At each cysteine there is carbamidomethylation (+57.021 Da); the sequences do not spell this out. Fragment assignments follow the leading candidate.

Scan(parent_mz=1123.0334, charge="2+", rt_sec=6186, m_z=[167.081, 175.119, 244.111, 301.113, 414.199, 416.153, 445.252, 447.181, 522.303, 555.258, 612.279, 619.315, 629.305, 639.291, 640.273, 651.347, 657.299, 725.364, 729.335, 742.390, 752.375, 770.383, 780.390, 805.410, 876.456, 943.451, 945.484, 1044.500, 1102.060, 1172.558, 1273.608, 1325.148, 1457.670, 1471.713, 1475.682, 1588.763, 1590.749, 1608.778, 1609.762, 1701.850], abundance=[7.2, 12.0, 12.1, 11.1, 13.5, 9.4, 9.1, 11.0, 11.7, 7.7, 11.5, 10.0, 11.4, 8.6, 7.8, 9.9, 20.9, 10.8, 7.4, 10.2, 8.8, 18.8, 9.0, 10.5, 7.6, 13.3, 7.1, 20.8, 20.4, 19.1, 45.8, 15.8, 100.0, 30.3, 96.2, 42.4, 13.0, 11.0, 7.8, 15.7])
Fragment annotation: 1457.670 = y11-H2O+; 1475.682 = y11+; 1273.608 = y10+; 1588.763 = y12+; 657.299 = b6+; 1044.500 = y8+; 1172.558 = y9+; 770.383 = b7+; 1701.850 = y13+; 414.199 = internal-GDQL; 943.451 = y7+; 244.111 = b2+; 175.119 = y1+; 522.303 = y4+; 629.305 = a6+; 301.113 = internal-GDQ; 742.390 = a7+; 651.347 = y5+; 416.153 = b4+; 780.390 = y6+; 752.375 = b7-H2O+; 639.291 = b6-H2O+; 640.273 = b6-NH3+; 729.335 = y11-H2O++
Top candidate: GWGDQLIW(ox)TQTYEEALYR (0.90)
Mods: oxidation on W8; Elemental formula: C103H145N25O32; Monoisotopic mass: 2244.0487 Da; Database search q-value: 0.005; Source protein: Anterior gradient protein 2 homolog (Agr2, O88312); Order taken from the database: G1-W2, G3-D4, A15-Y17

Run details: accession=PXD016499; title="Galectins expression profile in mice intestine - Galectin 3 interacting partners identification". Organism of origin: Mus musculus. Recorded for this sample: strain: C57BL/6; material: jejunum enterocytes. Proteolytic enzyme: trypsin. Fragmentation mode: HCD.